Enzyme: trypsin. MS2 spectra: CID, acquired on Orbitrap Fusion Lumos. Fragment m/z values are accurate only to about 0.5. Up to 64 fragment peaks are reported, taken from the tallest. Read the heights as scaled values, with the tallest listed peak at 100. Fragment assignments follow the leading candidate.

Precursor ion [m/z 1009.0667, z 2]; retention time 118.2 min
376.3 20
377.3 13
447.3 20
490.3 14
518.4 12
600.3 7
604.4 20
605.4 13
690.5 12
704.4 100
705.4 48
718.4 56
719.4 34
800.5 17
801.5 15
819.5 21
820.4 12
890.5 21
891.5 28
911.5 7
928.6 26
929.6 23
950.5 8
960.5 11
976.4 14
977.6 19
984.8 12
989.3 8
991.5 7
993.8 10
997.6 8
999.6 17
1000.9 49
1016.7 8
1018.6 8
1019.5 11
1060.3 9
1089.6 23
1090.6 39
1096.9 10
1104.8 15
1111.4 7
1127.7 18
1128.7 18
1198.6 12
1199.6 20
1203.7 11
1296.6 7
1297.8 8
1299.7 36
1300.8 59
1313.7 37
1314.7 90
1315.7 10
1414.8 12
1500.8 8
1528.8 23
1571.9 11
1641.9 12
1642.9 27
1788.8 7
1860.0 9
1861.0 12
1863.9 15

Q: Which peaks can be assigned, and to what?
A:
- 376.3: y1
- 447.3: y2
- 518.4: y3
- 704.4: y4
- 819.5: y5
- 890.5: y6
- 1018.6: y7
- 1089.6: y8
- 1299.7: y10
- 377.3: b1
- 490.3: b2
- 604.4: b3
- 718.4: b4
- 928.6: b6
- 999.6: b7
- 1127.7: b8
- 1198.6: b9
- 1313.7: b10
- 1641.9: b13
- 911.5: b6-NH3
- 1296.6: b10-NH3
- 690.5: a4
- 1000.9: precursor-NH3 2+
- 705.4: y4 iso1
- 820.4: y5 iso1

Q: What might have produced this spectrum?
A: [TMT6plex]-FINNPLAQADWAAK[TMT6plex]
Chance of being right: 0.99
Runners-up: -

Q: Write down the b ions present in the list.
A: b1, b2, b3, b4, b6, b7, b8, b9, b10 and b13.

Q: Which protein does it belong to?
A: Myosin-9 (MYH9, P35579), residues 16 to 29.

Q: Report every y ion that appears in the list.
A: y1, y2, y3, y4, y5, y6, y7, y8 and y10.